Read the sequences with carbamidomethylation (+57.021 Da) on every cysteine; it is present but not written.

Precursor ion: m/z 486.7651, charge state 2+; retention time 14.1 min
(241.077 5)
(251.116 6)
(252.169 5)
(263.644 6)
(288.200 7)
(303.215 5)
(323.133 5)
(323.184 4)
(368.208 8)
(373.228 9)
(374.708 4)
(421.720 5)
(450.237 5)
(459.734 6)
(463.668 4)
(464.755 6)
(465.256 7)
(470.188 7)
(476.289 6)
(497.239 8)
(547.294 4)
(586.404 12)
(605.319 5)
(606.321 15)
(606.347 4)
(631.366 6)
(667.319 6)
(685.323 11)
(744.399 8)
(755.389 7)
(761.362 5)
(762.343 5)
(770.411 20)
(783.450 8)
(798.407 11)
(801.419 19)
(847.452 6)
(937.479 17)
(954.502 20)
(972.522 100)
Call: GPGRESTIR
Estimated probability: 98%
Also possible: none found
PTMs: none; Molecular formula: C39H69N15O14; Matched intensity: 51%; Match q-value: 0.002; Source protein: Small ribosomal subunit protein uS11 (rpsK, P0A7S1); Protein positions: 90-98; Measured neutral mass: 971.516 Da; Cleavage: one end was not made by the enzyme
Interpreted peaks:
(241.077 5) (?)
(251.116 6) (?)
(252.169 5) (?)
(263.644 6) (?)
(288.200 7) (y2)
(303.215 5) (?)
(323.133 5) (?)
(323.184 4) (?)
(368.208 8) (b4)
(373.228 9) (?)
(374.708 4) (?)
(421.720 5) (?)
(450.237 5) (?)
(459.734 6) (?)
(463.668 4) (?)
(464.755 6) (?)
(465.256 7) (?)
(470.188 7) (?)
(476.289 6) (y4)
(497.239 8) (b5)
(547.294 4) (?)
(586.404 12) (?)
(605.319 5) (y5)
(606.321 15) (?)
(606.347 4) (?)
(631.366 6) (?)
(667.319 6) (b7-H2O)
(685.323 11) (b7)
(744.399 8) (y6-NH3)
(755.389 7) (?)
(761.362 5) (?)
(762.343 5) (?)
(770.411 20) (a8)
(783.450 8) (?)
(798.407 11) (b8)
(801.419 19) (y7-NH3)
(847.452 6) (?)
(937.479 17) (?)
(954.502 20) (?)
(972.522 100) (precursor)

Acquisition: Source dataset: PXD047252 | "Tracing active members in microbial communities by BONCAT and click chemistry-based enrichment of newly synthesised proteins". Organisms in this study: Saccharomyces cerevisiae and Escherichia coli str. K-12 substr. W3110. Ball-mill lysis, acetone or methanol/chloroform protein extraction, click-chemistry biotin tagging, enrichment on amino acid-blocked streptavidin beads with DTT elution, FASP tryptic digestion; nanoLC timsTOF Pro in PASEF mode. Cleaved with trypsin. MS used: Bruker Daltonics timsTOF series.